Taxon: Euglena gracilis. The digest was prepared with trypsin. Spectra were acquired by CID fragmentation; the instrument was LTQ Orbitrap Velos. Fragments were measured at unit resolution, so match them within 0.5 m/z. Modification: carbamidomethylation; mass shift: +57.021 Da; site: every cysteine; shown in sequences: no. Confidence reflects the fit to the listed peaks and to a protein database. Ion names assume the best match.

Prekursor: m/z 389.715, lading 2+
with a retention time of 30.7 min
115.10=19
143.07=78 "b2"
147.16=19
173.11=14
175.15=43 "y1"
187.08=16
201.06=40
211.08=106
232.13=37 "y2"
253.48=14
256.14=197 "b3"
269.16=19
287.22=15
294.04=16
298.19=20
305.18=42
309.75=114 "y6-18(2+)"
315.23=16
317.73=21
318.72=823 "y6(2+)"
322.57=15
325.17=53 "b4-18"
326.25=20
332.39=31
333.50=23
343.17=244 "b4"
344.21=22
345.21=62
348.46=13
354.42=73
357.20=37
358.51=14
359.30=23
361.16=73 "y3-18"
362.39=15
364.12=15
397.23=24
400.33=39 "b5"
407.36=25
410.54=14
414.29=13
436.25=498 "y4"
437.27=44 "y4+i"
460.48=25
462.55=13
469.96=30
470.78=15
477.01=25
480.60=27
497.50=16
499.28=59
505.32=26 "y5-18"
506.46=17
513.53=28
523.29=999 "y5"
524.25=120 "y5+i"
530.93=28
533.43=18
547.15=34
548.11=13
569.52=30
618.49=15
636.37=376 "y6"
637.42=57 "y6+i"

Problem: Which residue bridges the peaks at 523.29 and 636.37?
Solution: Observed 113.08, residue mass 113.08, matched to leucine or isoleucine (L/I).

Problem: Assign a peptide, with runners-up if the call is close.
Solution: AAISGFGR
ID confidence: near certain

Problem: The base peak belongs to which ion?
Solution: The ion at m/z 523.29 is y5, corresponding to the last 5 residues (SGFGR), charge 1+.